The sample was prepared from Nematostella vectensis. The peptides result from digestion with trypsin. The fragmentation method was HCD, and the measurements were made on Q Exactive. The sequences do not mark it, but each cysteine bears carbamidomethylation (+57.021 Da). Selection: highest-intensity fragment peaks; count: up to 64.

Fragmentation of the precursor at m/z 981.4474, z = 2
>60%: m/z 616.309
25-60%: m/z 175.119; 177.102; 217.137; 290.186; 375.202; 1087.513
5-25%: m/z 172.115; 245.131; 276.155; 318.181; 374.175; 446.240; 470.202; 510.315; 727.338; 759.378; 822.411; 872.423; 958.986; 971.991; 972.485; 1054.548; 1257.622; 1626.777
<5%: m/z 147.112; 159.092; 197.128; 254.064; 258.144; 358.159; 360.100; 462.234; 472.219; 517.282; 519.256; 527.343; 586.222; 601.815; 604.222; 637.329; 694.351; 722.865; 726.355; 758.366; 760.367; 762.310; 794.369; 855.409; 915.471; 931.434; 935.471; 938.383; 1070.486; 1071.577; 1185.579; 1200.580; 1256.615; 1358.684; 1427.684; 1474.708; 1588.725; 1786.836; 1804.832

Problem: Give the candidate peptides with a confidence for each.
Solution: MLEDDTGISQQQPGWEK
Estimated confidence: 0.99

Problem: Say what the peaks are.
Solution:
147.112 y1
276.155 y2
462.234 y3
519.256 y4
616.309 y5
872.423 y7
1087.513 y9
1257.622 y11
1358.684 y12
1588.725 y14
245.131 b2
374.175 b3
604.222 b5
258.144 y2-H2O
726.355 y6-H2O
727.338 y6-NH3
855.409 y7-NH3
1070.486 y9-NH3
586.222 b5-H2O
217.137 a2
358.159 int. LED
360.100 int. EDD
470.202 int. PGWE
159.092 immonium W

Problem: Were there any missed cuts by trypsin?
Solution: No missed cleavages.

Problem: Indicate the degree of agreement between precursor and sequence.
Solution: The error is -1.7 ppm, given a calculated m/z of 981.4491.

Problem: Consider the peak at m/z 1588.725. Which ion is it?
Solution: The ion at m/z 1588.725 is y14, corresponding to the last 14 residues (DDTGISQQQPGWEK), charge 1+.

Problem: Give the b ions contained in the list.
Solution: b2, b3 and b5.